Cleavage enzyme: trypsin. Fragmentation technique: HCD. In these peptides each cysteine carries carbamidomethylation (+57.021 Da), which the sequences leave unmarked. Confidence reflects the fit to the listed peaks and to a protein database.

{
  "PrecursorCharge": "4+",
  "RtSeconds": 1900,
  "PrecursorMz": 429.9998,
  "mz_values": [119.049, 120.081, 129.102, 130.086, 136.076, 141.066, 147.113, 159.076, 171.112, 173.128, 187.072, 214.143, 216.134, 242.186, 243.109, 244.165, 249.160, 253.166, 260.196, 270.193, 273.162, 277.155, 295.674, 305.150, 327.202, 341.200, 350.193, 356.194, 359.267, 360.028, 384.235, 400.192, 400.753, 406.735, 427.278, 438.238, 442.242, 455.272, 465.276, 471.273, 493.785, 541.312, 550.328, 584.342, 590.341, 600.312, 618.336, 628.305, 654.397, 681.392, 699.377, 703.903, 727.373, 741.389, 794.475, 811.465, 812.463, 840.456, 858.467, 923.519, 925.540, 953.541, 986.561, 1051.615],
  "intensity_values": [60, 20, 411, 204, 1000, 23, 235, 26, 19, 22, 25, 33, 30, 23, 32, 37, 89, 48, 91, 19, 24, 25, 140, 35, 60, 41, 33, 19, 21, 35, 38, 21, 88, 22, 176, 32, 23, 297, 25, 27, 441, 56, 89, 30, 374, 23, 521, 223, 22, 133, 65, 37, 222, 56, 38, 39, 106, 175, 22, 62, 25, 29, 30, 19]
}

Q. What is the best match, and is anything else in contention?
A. LRGGAYIGEGRVEVLK (prob. 99%)

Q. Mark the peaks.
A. 147.11 (y(1)) | 260.20 (y(2)) | 359.27 (y(3)) | 400.75 (y(7)++) | 465.28 (y(8)++) | 986.56 (y(9)) | 493.79 (y(9)++) | 550.33 (y(10)++) | 270.19 (b(2)) | 384.24 (b(4)) | 455.27 (b(5)) | 618.34 (b(6)) | 129.10 (y(1)-H2O) | 130.09 (y(1)-NH3) | 242.19 (y(2)-H2O) | 253.17 (b(2)-NH3) | 427.28 (a(5)) | 590.34 (a(6)) | 159.08 (internal GE-CO) | 171.11 (internal IG) | 187.07 (internal GE) | 249.16 (internal YI-CO) | 277.16 (internal YI) | 400.19 (internal GEGR) | 442.24 (internal EGRV) | 136.08 (imm(Y))

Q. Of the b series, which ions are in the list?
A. b2, b4, b5 and b6.

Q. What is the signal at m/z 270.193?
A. Ion: b(2). m/z: 270.193. Corresponds to the first 2 residues (LR), charge 1+.